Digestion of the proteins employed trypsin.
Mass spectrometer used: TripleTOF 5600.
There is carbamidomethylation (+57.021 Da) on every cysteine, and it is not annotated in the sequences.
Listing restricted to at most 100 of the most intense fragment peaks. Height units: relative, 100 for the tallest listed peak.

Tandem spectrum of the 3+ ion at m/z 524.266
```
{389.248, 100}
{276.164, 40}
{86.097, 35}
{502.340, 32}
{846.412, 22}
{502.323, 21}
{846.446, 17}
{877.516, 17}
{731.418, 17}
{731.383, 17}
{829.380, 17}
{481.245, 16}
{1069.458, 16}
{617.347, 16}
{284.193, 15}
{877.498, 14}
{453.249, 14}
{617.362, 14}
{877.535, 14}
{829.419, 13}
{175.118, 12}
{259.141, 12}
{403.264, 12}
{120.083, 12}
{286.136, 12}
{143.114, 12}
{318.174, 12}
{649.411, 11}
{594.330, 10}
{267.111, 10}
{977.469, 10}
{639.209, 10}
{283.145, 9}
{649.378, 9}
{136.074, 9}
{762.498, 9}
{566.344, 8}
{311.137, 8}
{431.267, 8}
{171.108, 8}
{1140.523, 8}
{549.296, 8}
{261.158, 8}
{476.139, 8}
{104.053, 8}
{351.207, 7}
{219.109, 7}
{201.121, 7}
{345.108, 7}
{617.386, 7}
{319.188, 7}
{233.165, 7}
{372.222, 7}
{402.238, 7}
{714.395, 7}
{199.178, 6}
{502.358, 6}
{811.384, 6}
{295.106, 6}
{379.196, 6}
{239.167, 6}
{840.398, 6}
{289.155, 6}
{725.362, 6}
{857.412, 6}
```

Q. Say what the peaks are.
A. y1 +R 175.118, y2 +T 276.164, y3 +I 389.248, y4 +L 502.340, y5 +D 617.362, y6 +N 731.418, y7 +D 846.446, y8 +M 977.469, y9 +Y 1140.523, b3 +IGL 284.193, b4 +F 431.267, b5 +Y 594.330, b6 +M 725.362, b7 +D 840.398, b9 +ND 1069.458, y2-NH3 259.141, y3-NH3 372.222, y7-NH3 829.419, int(LF-CO) 233.165, int(LF) 261.158, int(FY-CO) 283.145, int(FY) 311.137, int(GLFY) 481.245, imm. L/I 86.097, imm. M 104.053, imm. F 120.083, imm. Y 136.074

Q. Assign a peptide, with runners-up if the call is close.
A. IGLFYMDNDLITR
Confidence: 99%

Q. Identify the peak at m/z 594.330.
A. What appears at m/z 594.330 is b5, namely the first 5 residues (IGLFY), charge 1+.

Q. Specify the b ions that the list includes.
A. b3, b4, b5, b6, b7 and b9.

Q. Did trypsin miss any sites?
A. No, none.